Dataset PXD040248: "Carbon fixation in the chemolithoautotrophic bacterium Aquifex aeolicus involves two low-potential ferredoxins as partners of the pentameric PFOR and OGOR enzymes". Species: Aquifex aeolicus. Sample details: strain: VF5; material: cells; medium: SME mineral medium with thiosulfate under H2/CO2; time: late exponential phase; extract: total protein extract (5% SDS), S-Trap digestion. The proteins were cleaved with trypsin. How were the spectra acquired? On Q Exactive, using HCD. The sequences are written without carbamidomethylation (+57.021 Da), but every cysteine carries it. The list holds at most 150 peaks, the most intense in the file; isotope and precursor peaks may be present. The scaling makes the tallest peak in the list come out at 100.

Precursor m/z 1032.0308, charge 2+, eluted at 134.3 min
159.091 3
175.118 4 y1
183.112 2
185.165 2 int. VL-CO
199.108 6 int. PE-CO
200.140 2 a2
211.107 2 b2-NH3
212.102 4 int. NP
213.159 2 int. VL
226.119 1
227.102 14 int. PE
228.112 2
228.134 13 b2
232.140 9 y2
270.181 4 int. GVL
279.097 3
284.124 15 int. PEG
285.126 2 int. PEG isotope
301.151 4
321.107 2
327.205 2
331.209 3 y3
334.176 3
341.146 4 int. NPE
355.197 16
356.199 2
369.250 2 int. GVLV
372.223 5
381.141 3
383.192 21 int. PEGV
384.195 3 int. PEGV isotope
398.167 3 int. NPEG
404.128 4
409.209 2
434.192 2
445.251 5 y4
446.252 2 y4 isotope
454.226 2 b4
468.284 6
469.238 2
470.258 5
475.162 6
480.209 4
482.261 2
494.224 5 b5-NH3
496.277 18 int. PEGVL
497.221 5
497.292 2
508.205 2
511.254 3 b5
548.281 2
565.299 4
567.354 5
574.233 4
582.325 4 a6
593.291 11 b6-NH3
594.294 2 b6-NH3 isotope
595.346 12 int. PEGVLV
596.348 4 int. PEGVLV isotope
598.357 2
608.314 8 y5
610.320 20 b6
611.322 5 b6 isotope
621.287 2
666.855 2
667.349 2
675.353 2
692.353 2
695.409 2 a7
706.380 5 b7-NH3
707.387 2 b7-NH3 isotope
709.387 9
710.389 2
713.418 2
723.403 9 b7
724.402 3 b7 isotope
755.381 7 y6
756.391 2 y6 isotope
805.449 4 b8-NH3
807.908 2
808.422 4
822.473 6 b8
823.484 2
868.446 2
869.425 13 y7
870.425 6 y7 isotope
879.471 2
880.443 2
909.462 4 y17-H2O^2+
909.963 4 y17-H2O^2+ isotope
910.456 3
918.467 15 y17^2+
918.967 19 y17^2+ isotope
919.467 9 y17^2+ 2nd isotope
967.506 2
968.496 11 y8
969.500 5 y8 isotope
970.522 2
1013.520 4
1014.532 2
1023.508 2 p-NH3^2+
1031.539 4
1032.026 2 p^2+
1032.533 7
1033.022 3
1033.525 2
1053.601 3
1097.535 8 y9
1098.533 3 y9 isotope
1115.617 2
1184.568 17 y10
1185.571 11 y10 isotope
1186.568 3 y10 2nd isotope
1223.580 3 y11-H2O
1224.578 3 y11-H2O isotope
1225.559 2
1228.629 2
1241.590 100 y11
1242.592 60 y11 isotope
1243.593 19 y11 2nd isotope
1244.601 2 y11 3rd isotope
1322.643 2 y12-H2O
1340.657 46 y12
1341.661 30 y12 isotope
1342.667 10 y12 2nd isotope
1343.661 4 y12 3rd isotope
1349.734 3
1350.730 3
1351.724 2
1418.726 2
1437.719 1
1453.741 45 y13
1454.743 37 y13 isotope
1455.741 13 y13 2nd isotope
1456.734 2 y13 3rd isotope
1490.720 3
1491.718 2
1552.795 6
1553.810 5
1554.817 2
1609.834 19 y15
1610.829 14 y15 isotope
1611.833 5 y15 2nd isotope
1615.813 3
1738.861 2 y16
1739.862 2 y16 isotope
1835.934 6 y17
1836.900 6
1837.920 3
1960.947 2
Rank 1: INPEGVLVGSEVNFYNVGR
Chance of being right: 0.99
PTMs: none; Chemical formula: C92H143N25O29; Calculated mass: 2062.0484 Da; Mass error: -0.6 ppm; Bond coverage: 17 of 18; Protein match: Alkyl hydroperoxide reductase C (ahpC1, O66779); Position in protein: 143-161; Species: Aquifex aeolicus; Specificity: one end was not made by the enzyme; Order taken from the database: I1-N2